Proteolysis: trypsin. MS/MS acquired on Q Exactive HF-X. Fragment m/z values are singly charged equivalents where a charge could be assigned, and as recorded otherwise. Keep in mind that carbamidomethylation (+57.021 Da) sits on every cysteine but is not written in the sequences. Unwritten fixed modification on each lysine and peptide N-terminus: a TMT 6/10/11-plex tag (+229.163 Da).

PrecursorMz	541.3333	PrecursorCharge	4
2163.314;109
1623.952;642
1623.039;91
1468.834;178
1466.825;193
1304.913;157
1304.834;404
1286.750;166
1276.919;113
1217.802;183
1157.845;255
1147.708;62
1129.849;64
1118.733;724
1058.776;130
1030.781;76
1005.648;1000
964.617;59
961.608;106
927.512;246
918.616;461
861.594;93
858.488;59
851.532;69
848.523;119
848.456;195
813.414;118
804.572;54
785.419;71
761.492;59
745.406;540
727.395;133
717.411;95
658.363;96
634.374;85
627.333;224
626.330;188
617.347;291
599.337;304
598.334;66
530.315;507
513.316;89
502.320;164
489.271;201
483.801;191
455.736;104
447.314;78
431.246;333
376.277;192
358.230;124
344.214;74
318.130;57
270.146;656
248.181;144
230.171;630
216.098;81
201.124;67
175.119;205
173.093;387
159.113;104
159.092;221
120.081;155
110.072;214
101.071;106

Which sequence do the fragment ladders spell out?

The neutral mass calculated from the precursor m/z 541.3333 and charge 4+ is 2161.304 Da.

From the C-terminus, the y series, with water plus one proton (19.018) as its origin:
y1 376.277: +357.259 = K(+229.16)
y2 447.314: +71.037 = A
y3 804.572: +357.258 = K(+229.16)
y4 861.594: +57.022 = G
y5 918.616: +57.022 = G
y6 1005.648: +87.032 = S
y7 1118.733: +113.085 = L/I
y8 1217.802: +99.069 = V
y9 1304.834: +87.032 = S
Final y -> MH+: 857.48 = residues left unassigned

b series, read from the N-terminus, beginning at a proton (1.007):
b1 344.214: +343.207 = N with the terminal +229.16
b2 431.246: +87.032 = S
b3 530.315: +99.069 = V
b4 617.347: +87.032 = S
b5 745.406: +128.059 = Q
b6 858.488: +113.082 = L/I

The peptide in the match is NSVSQISVLSGGKAK, at 2161.304 Da by calculation. The masses do not tell L from I, so that choice is not read from the ladders.

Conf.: very strong
Assignments: 101.071 (imm Q), 201.124 (int. IS), 216.098 (int. SQ), 230.171 (intact tag), 344.214 (b1), 376.277 (y1), 431.246 (b2), 447.314 (y2), 502.320 (a3), 530.315 (b3), 599.337 (b4-H2O), 617.347 (b4), 717.411 (a5), 727.395 (b5-H2O), 745.406 (b5), 804.572 (y3), 858.488 (b6), 861.594 (y4), 918.616 (y5), 927.512 (b7-H2O), 1005.648 (y6), 1118.733 (y7), 1217.802 (y8), 1304.834 (y9)